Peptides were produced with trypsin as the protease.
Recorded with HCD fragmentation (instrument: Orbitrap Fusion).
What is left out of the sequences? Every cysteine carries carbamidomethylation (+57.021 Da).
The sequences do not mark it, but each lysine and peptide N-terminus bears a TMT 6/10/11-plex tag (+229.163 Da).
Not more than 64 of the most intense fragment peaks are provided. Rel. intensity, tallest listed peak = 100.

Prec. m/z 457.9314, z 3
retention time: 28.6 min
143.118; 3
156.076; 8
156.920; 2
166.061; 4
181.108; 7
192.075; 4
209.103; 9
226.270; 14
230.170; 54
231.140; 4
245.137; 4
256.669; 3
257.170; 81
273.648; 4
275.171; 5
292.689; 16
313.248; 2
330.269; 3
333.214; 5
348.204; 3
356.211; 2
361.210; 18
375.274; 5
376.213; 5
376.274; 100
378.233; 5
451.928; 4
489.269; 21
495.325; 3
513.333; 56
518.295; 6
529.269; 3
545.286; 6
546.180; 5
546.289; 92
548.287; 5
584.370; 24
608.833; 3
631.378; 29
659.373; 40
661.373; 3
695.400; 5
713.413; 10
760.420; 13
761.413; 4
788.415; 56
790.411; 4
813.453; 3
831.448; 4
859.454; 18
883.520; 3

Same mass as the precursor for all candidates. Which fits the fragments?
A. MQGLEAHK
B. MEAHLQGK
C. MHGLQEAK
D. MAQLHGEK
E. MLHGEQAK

A, MQGLEAHK. Count the b and y ions that match: 13 for A, 2 for B, 2 for C, 2 for D and 2 for E.

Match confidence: 99%
Identified fragments: 376.27 y1 | 546.29 b3 | 257.17 y2^2 | 788.42 b5 | 513.33 y2 | 230.17 intact tag | 659.37 b4 | 631.38 a4 | 584.37 y3 | 489.27 b2 | 859.45 b6 | 361.21 b1 | 292.69 y3^2 | 760.42 a5 | 713.41 y4 | 209.10 int(AH) | 181.11 int(AH-28) | 518.30 a3 | 333.21 a1 | 695.40 y4-18 | 451.93 precursor-18^3 | 348.20 y4-18^2 | 883.52 y6 | 495.33 y2-18